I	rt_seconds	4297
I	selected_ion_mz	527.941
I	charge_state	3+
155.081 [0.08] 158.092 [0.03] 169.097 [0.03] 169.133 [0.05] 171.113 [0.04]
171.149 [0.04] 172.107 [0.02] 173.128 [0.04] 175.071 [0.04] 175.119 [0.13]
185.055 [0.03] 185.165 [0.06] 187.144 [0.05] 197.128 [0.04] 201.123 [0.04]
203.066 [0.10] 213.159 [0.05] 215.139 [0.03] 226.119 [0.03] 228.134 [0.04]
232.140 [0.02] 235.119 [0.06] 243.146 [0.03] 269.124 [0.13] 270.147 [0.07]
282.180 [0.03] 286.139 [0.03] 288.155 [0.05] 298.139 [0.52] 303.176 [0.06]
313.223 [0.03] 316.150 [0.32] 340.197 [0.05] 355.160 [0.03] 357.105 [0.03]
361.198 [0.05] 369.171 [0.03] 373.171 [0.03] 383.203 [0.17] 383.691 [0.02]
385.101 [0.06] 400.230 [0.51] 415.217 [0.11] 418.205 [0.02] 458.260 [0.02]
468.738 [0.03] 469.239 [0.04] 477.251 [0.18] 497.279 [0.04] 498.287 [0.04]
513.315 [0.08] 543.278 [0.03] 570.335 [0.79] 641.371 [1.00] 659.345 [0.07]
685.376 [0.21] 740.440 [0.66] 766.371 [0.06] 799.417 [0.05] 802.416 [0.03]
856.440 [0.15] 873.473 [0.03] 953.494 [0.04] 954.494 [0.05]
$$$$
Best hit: ELTMPHTIPSAQTR (prob. 0.55) or anything else (prob. 0.45)
Marked peaks: {"y8-NH3": 856.440, "y1": 175.119, "y6": 659.345, "y1-NH3": 158.092, "a2": 215.139, "y8": 873.473}
Apparently also in the isolation window: DSIVAGIPAGR (2+), giving b2 203.066, y2 232.140, y3 303.176, b3 316.150, y4 400.230, b4 415.217, y5 513.315, b6 543.278, y6 570.335, y7 641.371, y8 740.440

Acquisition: Species in the dataset: Alteromonas macleodii and Ruegeria pomeroyi DSS-3. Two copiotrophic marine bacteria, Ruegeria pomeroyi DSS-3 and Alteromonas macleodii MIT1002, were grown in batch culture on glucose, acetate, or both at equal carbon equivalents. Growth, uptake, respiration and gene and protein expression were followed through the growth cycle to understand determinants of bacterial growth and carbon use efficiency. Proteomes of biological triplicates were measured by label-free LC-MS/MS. Sample conditions: strain: DSS-3; material: cells; medium: acetate. Digestion enzyme: trypsin. MS instrument: Orbitrap Fusion.